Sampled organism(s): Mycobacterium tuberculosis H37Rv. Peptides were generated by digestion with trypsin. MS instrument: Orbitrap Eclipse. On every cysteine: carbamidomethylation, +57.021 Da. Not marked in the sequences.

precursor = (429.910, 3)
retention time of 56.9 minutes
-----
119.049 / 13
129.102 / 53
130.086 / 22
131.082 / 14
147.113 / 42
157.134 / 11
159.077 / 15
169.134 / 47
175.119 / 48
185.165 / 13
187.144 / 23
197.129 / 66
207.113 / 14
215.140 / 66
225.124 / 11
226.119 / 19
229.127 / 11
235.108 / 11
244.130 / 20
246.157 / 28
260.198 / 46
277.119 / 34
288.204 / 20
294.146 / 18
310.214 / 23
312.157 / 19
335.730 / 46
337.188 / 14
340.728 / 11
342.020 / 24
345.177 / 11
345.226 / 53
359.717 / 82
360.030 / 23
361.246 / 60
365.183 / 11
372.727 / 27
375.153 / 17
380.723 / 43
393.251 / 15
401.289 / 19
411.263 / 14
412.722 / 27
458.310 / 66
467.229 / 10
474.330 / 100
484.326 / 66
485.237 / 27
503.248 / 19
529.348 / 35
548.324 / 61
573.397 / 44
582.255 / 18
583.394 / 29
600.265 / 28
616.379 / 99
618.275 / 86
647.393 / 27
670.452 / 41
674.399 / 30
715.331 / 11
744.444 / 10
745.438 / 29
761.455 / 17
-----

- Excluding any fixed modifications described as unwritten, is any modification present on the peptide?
  Modifications to report: none.

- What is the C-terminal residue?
  The residue is lysine (K).

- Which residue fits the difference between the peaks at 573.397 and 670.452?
  Between the peaks lies a gap of 97.055, matching proline (P), for which the residue mass is 97.053.

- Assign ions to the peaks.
    147.113 y1
  260.198 y2
  361.246 y3
  474.330 y4
  573.397 y5
  670.452 y6
  335.730 y6++
  244.130 b2
  345.177 b3
  503.248 b5
  618.275 b6
  715.331 b7
  129.102 y1-H2O
  130.086 y1-NH3
  226.119 b2-H2O
  485.237 b5-H2O
  600.265 b6-H2O
  310.214 int PVI
  312.157 int DPV
  375.153 int TGTD
  411.263 int PVIT

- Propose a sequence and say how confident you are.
  DKTGTDPVITLK (99%)
Apparently also in the isolation window: NPVM(ox)LIR/2 at m/z 429.75, with y1 175.119, y2 288.204, y3 401.289, y4 548.324, y5 647.393, y6 744.444